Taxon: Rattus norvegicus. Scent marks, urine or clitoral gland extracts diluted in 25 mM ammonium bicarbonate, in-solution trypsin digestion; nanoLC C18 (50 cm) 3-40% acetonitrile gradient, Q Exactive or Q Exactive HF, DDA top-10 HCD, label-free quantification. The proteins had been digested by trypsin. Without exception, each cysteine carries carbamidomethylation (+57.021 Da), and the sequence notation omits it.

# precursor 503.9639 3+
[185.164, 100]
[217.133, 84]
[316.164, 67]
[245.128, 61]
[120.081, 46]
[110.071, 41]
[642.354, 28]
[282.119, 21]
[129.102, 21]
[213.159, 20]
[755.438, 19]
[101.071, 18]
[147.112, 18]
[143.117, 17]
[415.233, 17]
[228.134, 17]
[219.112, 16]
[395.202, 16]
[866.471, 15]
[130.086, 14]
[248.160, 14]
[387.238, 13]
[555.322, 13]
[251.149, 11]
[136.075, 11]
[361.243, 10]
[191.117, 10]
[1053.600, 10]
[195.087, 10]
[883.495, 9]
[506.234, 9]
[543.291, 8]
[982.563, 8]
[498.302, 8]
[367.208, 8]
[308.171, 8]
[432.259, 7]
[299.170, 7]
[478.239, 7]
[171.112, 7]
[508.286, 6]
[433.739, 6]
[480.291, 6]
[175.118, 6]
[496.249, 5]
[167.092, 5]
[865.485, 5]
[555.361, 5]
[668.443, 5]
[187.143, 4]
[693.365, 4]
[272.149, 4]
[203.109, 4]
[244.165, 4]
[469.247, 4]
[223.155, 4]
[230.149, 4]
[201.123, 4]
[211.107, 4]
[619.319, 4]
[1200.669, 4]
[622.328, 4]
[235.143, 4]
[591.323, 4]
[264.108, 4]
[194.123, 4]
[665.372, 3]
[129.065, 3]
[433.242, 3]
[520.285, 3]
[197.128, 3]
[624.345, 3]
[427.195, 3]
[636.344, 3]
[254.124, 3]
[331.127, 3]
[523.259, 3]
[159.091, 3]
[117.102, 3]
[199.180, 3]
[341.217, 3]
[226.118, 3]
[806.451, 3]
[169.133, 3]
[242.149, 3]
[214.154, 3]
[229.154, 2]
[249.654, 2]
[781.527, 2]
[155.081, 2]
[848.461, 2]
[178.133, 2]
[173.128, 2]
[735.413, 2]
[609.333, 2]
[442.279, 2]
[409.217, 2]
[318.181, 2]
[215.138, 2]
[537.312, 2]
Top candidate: LVPFAVQLSGHLTK (confidence 0.99)
Mods: none
Precursor mass error: -1.1 ppm
Explained intensity: 57%
Backbone bonds with an ion: 12 of 13
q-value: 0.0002
From protein: Apolipoprotein A-IV (Apoa4, P02651)
Measured neutral mass: 1508.870 Da
Order taken from the database: L1-V2
Fragment annotation: a2 at 185.164; internal PFA at 316.164; immonium F at 120.081; immonium H at 110.071; y6 at 642.354; internal SGH at 282.119; y1-H2O at 129.102; b2 at 213.159; b7 at 755.438; immonium Q at 101.071; y1 at 147.112; internal VPFA at 415.233; internal LSGH at 395.202; y8-NH3 at 866.471; y1-NH3 at 130.086; y2 at 248.160; y5 at 555.322; y3 at 361.243; y10 at 1053.600; y8 at 883.495; internal PFAVQ at 543.291; y9 at 982.563; y4 at 498.302; internal GHL at 308.171; internal AVQ at 299.170; y8-NH3++ at 433.739; y4-H2O at 480.291; y8-H2O at 865.485; y2-H2O at 230.149; y11 at 1200.669; internal SGH-H2O at 264.108; y8-H2O++ at 433.242; y6-H2O at 624.345; internal VQL at 341.217; y4++ at 249.654; internal GHLT at 409.217; internal FAV at 318.181; y5-H2O at 537.312